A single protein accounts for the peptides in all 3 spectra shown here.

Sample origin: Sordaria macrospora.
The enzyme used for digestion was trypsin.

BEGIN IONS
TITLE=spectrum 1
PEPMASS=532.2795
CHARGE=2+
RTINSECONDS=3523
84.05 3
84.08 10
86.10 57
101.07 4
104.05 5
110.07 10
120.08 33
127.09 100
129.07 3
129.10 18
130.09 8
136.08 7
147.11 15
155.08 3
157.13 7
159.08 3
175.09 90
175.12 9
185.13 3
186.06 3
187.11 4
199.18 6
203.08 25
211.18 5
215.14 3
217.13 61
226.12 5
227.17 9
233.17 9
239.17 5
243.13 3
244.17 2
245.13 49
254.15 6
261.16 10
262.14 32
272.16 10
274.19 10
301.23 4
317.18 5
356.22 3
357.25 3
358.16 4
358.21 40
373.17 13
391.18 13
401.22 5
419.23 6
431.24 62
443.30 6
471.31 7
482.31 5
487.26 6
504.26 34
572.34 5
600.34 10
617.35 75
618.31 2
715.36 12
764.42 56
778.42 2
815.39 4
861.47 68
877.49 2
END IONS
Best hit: AMPFLLEDK
ID confidence: confident, 99%
Identified fragments: {"84.05": "Imm-E-H2O", "84.08": "Imm-K-NH3", "86.10": "Imm-L/I", "104.05": "Imm-M", "120.08": "Imm-F", "129.10": "y1-H2O", "130.09": "y1-NH3", "147.11": "y1", "175.09": "a2", "199.18": "int LL-CO", "203.08": "b2", "215.14": "int LE-CO", "217.13": "int PF-CO", "227.17": "int LL", "233.17": "int FL-CO", "243.13": "int LE", "245.13": "int PF", "261.16": "int FL", "262.14": "y2", "356.22": "int LLE", "358.21": "int PFL", "373.17": "y3-H2O", "391.18": "y3", "431.24": "y7 2+", "504.26": "y4", "600.34": "int PFLLE", "617.35": "y5", "715.36": "int PFLLED", "764.42": "y6", "861.47": "y7"}

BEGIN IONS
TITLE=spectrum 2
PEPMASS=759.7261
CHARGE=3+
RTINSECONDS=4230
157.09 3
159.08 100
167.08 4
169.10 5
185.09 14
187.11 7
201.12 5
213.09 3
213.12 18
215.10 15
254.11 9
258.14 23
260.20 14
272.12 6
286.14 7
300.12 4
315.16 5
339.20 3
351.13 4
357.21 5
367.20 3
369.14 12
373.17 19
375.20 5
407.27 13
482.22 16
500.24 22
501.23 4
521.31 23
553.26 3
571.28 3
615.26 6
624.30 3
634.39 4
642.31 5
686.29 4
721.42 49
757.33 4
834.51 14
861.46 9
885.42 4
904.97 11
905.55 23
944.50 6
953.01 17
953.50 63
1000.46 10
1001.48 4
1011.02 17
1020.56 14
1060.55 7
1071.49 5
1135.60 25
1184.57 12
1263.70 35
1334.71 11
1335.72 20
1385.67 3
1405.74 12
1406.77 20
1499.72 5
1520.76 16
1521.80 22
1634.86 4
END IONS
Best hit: SAVDPSSIDAAKDDAISINFLK
ID confidence: confident, 99%
Identified fragments: {"159.08": "b2", "167.08": "int PS-H2O", "185.09": "int PS", "187.11": "int VD-CO", "201.12": "int SI", "213.09": "int DP", "215.10": "int VD", "254.11": "int PSS-H2O", "258.14": "b3", "260.20": "y2", "272.12": "int PSS", "286.14": "int AVD", "300.12": "int DPS", "315.16": "int AKD", "373.17": "b4", "375.20": "int INF", "407.27": "y3", "500.24": "int PSSID", "521.31": "y4", "571.28": "int PSSIDA", "634.39": "y5", "721.42": "y6", "834.51": "y7", "905.55": "y8", "944.50": "y18-NH3 2+", "953.01": "y18 2+", "1020.56": "y9", "1135.60": "y10", "1263.70": "y11", "1334.71": "y12", "1405.74": "y13"}

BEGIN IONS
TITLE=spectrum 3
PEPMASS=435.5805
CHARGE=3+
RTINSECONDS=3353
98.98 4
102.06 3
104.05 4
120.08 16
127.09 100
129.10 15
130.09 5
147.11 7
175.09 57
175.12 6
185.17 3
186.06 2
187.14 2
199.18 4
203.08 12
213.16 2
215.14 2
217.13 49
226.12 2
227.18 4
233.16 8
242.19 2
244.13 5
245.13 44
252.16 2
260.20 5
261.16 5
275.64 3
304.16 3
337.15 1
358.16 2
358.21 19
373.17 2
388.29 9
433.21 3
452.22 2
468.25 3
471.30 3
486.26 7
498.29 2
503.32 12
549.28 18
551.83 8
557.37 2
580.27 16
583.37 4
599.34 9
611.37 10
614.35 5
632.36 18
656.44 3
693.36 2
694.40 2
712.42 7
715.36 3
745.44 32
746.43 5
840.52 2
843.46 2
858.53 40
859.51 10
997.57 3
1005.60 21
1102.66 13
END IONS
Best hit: AMPFLLEDKLK
ID confidence: confident, 99%
Identified fragments: {"102.06": "Imm-E", "104.05": "Imm-M", "120.08": "Imm-F", "129.10": "y1-H2O", "130.09": "y1-NH3", "147.11": "y1", "175.09": "a2", "203.08": "b2", "242.19": "y2-H2O", "252.16": "y4 2+", "260.20": "y2", "358.21": "int PFL", "373.17": "int EDK", "388.29": "y3", "486.26": "int LEDK", "503.32": "y4", "551.83": "y9 2+", "614.35": "y5-H2O", "632.36": "y5", "745.44": "y6", "840.52": "y7-H2O", "858.53": "y7", "1005.60": "y8", "1102.66": "y9"}

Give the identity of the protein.
D-lactate dehydratase (SMACR_04729, A0A8S8ZJI7).

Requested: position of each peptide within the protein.
SAVDPSSIDAAKDDAISINFLK (54-75), AMPFLLEDK (180-188), AMPFLLEDKLK (180-190).

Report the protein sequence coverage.
They cover 33 of 242 residues (14%).